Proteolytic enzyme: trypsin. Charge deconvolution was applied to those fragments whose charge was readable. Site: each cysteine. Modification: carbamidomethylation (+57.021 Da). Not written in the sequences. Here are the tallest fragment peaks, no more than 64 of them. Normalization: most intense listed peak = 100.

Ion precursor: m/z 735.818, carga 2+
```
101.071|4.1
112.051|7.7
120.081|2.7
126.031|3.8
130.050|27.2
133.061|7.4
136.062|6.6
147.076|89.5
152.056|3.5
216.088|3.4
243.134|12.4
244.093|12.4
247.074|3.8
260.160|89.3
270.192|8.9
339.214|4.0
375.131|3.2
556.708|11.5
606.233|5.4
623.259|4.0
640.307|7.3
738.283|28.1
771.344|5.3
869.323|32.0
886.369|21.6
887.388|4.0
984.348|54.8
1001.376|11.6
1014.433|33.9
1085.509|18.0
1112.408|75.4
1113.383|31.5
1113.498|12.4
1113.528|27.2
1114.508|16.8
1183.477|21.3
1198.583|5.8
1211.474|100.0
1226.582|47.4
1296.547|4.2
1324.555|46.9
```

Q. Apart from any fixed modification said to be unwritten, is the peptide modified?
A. Yes, it bears phosphorylation on S3.

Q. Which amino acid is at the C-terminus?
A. Glutamine, Q.

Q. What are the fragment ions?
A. 147.076 (y1 +Q), 260.160 (y2 +L), 270.192 (b2 +RI), 623.259 (b5 +S[+79.9663]AD), 738.283 (b6 +D), 869.323 (b7 +M), 984.348 (b8 +D), 1112.408 (b9 +Q), 556.708 (b9(2+)), 1211.474 (b10 +V), 1324.555 (b11 +L), 130.050 (y1-17), 243.134 (y2-17), 339.214 (b3-98), 640.307 (b6-98), 771.344 (b7-98), 886.369 (b8-98), 1014.433 (b9-98), 1113.498 (b10-98), 1226.582 (b11-98), 1183.477 (a10), 244.093 (int(DQ)), 247.074 (int(DM)), 375.131 (int(MDQ)), 101.071 (Q immonium), 1114.508 (b10-98+i)

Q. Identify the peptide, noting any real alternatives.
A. RIS[+79.9663]ADDMDQVLQ
How sure: 99%
Lower-ranked matches: n/a

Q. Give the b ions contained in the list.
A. b2, b5, b6, b7, b8, b9, b10 and b11.

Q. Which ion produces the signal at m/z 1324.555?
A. At m/z 1324.555: b11, corresponding to the first 11 residues (RISADDMDQVL), charge 1+.

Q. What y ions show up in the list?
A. y1 and y2.

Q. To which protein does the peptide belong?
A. Actin-binding LIM protein 1 (A0A913Y0P0), residues 329 to 340.